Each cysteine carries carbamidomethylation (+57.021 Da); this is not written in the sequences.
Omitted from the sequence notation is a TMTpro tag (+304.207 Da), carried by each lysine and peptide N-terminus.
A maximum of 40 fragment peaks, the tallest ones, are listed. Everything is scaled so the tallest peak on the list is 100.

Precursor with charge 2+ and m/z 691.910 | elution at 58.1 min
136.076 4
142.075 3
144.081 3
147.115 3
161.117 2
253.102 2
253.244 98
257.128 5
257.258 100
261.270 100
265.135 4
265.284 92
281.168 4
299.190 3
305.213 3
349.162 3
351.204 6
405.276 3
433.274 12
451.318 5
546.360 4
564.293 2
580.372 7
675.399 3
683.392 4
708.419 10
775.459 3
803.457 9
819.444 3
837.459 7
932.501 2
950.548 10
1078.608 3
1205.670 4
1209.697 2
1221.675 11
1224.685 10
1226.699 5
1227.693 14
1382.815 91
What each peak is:
| m/z | ion |
|---|---|
| 451.318 | y1 |
| 580.372 | y2 |
| 708.419 | y4 |
| 837.459 | y5 |
| 950.548 | y6 |
| 433.274 | b1 |
| 546.360 | b2 |
| 675.399 | b3 |
| 803.457 | b5 |
| 932.501 | b6 |
| 819.444 | y5-H2O |
| 405.276 | a1 |
| 775.459 | a5 |
| 683.392 | parent-NH3++ |
| 1382.815 | parent |
| 305.213 | intact tag |
Putative IDs:
#1 QLEGAEK (prob. 90%)
Modifications: only the fixed ones
Chemical formula: C48[13C]14H105N11[15N]4O19
Matched intensity: 27%
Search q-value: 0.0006
Observed mass: 1381.805 Da

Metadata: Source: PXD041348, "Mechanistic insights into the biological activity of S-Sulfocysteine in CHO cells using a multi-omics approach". Origin (species): Cricetulus griseus. Cell pellets lysed in RIPA, reduced/alkylated, on-bead trypsin digestion (KingFisher), TMTpro 16plex labeling, mixed, high-pH reversed-phase fractionation; nanoLC on Aurora C18 column with timsTOF Pro in DDA-PASEF positive mode. Recorded for this sample: run type: fraction series; strain: CHO-K1 GS; material: cells; extract: tryptic peptides, high pH reversed-phase fraction; fraction: fraction 1. Proteolysis: trypsin. Acquisition was done on timsTOF Pro.